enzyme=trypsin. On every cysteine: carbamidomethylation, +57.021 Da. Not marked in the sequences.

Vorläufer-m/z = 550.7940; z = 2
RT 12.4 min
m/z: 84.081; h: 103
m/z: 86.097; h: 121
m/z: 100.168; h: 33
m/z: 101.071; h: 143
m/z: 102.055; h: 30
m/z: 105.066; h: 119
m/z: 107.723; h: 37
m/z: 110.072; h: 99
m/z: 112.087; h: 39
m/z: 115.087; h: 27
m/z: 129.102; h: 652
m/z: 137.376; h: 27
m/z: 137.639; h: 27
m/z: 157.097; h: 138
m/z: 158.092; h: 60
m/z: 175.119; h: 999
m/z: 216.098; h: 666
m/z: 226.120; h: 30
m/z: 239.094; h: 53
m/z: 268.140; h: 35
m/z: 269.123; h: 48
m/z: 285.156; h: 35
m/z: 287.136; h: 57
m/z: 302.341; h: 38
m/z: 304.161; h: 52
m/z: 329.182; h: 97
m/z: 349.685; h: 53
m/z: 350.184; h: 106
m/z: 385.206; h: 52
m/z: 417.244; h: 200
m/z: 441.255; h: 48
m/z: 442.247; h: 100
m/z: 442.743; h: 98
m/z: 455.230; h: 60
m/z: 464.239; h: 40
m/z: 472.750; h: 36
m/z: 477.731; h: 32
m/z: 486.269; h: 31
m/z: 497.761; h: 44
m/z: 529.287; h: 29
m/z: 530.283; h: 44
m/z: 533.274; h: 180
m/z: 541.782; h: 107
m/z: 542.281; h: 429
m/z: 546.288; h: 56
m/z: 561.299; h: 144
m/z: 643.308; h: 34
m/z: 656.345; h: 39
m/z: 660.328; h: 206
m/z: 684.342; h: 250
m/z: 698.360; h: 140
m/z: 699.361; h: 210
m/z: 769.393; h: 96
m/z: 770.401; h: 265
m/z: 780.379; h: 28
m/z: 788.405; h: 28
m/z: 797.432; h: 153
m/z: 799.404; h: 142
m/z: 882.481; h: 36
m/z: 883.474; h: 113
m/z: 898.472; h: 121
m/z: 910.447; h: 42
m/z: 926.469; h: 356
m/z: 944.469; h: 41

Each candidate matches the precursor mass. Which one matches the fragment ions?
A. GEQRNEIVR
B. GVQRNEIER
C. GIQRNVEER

Candidate B. Match counts for b and y ions: 2 for A, 12 for B and 5 for C.

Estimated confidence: confident
Ion assignments:
86.097 → imm L/I
101.071 → imm Q
102.055 → imm E
112.087 → imm R-NH3
129.102 → a2
157.097 → b2
158.092 → y1-NH3
175.119 → y1
285.156 → b3
287.136 → y2-NH3
304.161 → y2
417.244 → y3
441.255 → b4
455.230 → b8-NH3++
464.239 → y7-NH3++
472.750 → y7++
541.782 → precursor-H2O++
542.281 → precursor-NH3++
546.288 → y4
643.308 → y5-NH3
656.345 → a6
660.328 → y5
684.342 → b6
797.432 → b7
799.404 → y6-NH3
898.472 → a8
926.469 → b8